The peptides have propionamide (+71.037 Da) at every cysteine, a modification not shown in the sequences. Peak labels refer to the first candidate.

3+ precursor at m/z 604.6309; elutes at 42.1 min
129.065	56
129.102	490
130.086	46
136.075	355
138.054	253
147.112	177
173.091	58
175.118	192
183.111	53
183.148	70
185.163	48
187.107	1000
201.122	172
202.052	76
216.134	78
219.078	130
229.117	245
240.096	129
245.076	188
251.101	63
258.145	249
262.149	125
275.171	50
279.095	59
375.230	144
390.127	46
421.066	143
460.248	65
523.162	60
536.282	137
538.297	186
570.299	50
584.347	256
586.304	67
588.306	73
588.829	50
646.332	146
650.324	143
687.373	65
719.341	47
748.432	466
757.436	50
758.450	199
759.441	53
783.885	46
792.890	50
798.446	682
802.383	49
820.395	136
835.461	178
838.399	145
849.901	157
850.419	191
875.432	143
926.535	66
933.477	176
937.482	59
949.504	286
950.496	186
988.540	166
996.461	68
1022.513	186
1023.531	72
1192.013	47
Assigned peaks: [(147.112, "y1"), (275.171, "y2"), (460.248, "y4"), (588.306, "y5"), (798.446, "y7"), (926.535, "y8"), (646.332, "y11(2+)"), (849.901, "y14(2+)"), (229.117, "b2"), (129.102, "y1-H2O"), (130.086, "y1-NH3"), (258.145, "y2-NH3"), (719.341, "y12-NH3(2+)"), (201.122, "a2"), (523.162, "DEYD internal"), (136.075, "imm(Y)")]
Match: IDEYDYSKPIQGQQK
Reliability: firm
Other contenders: nothing close
Elemental formula: C80H122N20O28 | Mass error: -1.6 ppm | Cleavages seen: 9 of 14 | From protein: Succinate dehydrogenase [ubiquinone] flavoprotein subunit, mitochondrial (SDHA, P31040) | Position in protein: 601-615 | Order taken from the database: E3-Y4, D5-S7, P9-I10, G12-Q13

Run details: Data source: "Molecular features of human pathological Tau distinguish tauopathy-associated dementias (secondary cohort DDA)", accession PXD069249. Derived from Homo sapiens. Proteolysis was carried out with trypsin. Mass spectrometer: Q Exactive HF. Fragmentation method: HCD.